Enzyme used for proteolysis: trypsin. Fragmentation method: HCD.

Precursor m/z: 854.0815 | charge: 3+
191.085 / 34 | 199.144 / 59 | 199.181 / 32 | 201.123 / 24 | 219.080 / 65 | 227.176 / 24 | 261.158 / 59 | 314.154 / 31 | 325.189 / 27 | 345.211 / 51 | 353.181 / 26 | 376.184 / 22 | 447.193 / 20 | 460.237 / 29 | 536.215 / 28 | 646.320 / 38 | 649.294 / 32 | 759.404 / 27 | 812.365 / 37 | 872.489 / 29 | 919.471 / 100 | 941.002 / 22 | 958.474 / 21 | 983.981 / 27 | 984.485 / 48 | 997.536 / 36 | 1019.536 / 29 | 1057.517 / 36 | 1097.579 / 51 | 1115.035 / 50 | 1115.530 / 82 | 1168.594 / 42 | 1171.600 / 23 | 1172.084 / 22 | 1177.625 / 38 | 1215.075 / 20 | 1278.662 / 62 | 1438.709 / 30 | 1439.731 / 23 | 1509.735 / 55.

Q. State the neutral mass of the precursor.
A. Multiplying (m/z − 1.00728) by 3 gives a neutral mass of 2559.223 Da.

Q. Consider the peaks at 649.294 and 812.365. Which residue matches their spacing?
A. Gap 163.071: tyrosine (Y), residue mass 163.063.

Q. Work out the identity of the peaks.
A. {"261.158": "y_2+ +NK", "376.184": "y_3+ +D", "536.215": "y_4+ +C[+57.0215]", "649.294": "y_5+ +L", "812.365": "y_6+ +Y", "919.471": "y_15++", "983.981": "y_16++ +E", "1057.517": "y_17++ +F", "1115.035": "y_18++ +D", "1171.600": "y_19++ +I", "1215.075": "y_20++ +S", "219.080": "b_2+ +MS", "447.193": "b_4+ +ID", "314.154": "b_3-H2O+", "191.085": "a_2+", "325.189": "internal-PIN", "984.485": "y_16++ 13C", "1115.530": "y_18++ 13C"}

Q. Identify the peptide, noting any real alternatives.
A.
  MSIDFEPFRPINTSLYLC[+57.0215]DNK [firm]

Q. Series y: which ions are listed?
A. y2, y3, y4, y5, y6, y15, y16, y17, y18, y19 and y20.